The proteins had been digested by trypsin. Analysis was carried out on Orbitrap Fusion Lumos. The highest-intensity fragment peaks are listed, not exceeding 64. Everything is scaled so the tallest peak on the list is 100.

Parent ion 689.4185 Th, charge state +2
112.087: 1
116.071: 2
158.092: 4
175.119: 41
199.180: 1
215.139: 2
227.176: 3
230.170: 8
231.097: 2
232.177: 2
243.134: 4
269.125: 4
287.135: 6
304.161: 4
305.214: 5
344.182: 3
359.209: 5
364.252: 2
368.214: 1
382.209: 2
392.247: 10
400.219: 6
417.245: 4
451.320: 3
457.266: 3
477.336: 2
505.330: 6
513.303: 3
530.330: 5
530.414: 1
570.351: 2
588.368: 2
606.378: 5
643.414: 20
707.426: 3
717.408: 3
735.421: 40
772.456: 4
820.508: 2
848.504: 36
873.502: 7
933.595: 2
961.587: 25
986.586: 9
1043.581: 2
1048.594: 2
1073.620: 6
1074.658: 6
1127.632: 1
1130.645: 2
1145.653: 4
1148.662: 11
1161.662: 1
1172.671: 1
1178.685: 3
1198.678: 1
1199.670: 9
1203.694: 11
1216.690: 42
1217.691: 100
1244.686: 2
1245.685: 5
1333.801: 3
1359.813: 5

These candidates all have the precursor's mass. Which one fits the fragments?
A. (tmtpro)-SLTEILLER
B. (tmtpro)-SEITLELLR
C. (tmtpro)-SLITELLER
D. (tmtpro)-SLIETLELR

A - (tmtpro)-SLTEILLER. How many b and y ions does each candidate match? 14 for A, 8 for B, 12 for C and 10 for D.

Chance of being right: 99%
Fragment assignments: 175.12 is y1, 304.16 is y2, 417.25 is y3, 530.33 is y4, 643.41 is y5, 772.46 is y6, 873.50 is y7, 986.59 is y8, 392.25 is b1, 505.33 is b2, 606.38 is b3, 735.42 is b4, 848.50 is b5, 961.59 is b6, 158.09 is y1-NH3, 287.14 is y2-NH3, 400.22 is y3-NH3, 513.30 is y4-NH3, 588.37 is b3-H2O, 717.41 is b4-H2O, 364.25 is a1, 477.34 is a2, 707.43 is a4, 820.51 is a5, 933.60 is a6, 199.18 is internal IL-CO, 215.14 is internal LT, 227.18 is internal IL, 231.10 is internal TE, 243.13 is internal EI, 344.18 is internal LTE, 457.27 is internal LTEI, 112.09 is imm. R-NH3, 305.21 is whole tag